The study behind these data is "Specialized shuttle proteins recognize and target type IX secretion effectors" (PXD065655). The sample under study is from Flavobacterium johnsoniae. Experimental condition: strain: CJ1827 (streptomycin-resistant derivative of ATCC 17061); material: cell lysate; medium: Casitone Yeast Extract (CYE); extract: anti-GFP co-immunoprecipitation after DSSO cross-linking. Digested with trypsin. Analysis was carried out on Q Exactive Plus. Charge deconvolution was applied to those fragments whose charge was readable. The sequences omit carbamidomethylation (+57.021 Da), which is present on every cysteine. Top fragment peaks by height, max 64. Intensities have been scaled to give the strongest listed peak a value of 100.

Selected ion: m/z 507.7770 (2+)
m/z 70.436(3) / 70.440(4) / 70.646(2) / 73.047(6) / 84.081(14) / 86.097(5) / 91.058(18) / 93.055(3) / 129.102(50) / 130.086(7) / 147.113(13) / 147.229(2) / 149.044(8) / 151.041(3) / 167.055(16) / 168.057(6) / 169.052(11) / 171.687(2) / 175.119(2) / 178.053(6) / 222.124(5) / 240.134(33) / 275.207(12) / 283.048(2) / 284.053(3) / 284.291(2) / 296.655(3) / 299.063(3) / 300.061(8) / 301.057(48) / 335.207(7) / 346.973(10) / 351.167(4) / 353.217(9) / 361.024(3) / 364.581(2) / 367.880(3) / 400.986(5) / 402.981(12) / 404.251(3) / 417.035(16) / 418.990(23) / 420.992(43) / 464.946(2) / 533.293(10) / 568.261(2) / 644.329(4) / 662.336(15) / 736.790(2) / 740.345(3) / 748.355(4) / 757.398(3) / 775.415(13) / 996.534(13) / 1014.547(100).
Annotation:
- prec, 1014.547
- y1-H2O, 129.102
- b2, 240.134
- y5, 662.336
- imm K-NH3, 84.081
- y1, 147.113
- y6, 775.415
- y2, 275.207
- y4, 533.293
- b3, 353.217
- b3-H2O, 335.207
- y1-NH3, 130.086
- imm L/I, 86.097
- b2-H2O, 222.124
- y5-H2O, 644.329
- y3, 404.251
- b6, 740.345
Suggested sequence: [Gln->pyro-Glu]-QKIEEEKK 99%
Modifications: cyclisation to pyroglutamate on the N-terminus | Calculated monoisotopic mass: 1013.5393 Da | Mass error: +0.1 ppm | Intensity explained: 49% | Bonds covered: 6 of 7 | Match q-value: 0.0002 | Precursor neutral mass: 1013.539 Da | Stretches of unproven order: Q1-K2